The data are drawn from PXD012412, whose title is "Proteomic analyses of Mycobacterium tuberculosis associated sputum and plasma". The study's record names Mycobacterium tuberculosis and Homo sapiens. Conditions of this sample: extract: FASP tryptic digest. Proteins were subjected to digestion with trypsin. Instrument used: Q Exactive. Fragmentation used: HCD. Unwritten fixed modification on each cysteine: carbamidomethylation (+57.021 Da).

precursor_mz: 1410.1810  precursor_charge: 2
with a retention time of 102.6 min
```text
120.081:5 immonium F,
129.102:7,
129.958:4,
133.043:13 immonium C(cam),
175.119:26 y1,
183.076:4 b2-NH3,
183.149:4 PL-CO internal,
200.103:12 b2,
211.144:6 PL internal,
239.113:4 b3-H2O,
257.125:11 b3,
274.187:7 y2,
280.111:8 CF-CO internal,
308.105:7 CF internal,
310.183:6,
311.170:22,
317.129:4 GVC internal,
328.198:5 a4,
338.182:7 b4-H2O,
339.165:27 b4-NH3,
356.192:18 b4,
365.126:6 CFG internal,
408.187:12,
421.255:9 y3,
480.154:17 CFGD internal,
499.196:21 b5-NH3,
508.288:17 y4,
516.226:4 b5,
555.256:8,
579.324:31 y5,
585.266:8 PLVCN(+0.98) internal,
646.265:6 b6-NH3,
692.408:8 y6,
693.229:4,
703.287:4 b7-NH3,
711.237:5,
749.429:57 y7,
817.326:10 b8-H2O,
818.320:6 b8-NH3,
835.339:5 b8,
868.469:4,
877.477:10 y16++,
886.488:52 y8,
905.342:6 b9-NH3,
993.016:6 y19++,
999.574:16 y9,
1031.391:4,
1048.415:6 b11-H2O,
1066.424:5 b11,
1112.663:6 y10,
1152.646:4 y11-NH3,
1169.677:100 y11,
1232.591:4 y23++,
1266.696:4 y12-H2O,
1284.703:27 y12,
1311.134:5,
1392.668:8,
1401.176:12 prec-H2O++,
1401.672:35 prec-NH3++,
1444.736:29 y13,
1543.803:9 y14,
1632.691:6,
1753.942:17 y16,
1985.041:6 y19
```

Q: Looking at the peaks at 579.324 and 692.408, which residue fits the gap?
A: For a gap of 113.084, the match is leucine or isoleucine (L/I), with residue mass 113.084.

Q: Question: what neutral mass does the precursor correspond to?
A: The m/z less the proton mass (1.00728), all multiplied by 2, is 2818.347 Da.

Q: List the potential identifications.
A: QAGVCFGDSGSPLVCN(+0.98)GLIHGIASFVR (0.99)

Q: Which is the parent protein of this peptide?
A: Neutrophil elastase (ELANE, P08246, Homo sapiens), residues 194 to 220.